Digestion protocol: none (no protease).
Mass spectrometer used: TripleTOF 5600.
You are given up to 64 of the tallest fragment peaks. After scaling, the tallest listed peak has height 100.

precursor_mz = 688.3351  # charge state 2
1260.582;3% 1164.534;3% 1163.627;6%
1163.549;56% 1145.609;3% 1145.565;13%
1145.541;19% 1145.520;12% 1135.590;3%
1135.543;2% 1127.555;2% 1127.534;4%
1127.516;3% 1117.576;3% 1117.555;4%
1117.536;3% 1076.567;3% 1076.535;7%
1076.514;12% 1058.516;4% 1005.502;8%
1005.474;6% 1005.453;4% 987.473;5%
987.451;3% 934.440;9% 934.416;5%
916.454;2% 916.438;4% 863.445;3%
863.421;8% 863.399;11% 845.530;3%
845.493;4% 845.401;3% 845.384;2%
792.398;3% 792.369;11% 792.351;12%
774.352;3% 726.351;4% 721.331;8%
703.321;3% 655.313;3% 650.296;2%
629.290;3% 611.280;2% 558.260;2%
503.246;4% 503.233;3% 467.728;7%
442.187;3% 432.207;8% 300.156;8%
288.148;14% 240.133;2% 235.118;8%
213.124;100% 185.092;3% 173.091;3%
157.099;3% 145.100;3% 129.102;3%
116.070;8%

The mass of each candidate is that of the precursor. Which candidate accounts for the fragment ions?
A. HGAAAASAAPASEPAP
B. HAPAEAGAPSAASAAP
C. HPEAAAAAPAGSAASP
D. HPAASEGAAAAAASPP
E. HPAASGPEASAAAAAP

D fits best. Compare the matched b and y ions: 2 for A, 2 for B, 4 for C, 16 for D and 3 for E.

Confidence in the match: very high, 99%
Labelled peaks:
mz,ion
213.124,y2+
1163.549,b14+
1145.541,b14-H2O+
288.148,b3-H2O+
1076.514,b13+
792.369,b9+
863.399,b10+
934.440,b11+
721.331,b8+
432.207,b10++
116.070,y1+
300.156,y3+
235.118,b2+
467.728,b11++
1005.474,b12+
987.473,b12-H2O+
503.246,b12++
916.438,b11-H2O+
1058.516,b13-H2O+
1260.582,b15+
185.092,internal SP
703.321,b8-H2O+
157.099,internal SP-CO
774.352,b9-H2O+
240.133,internal PAA
845.384,b10-H2O+
650.296,b7+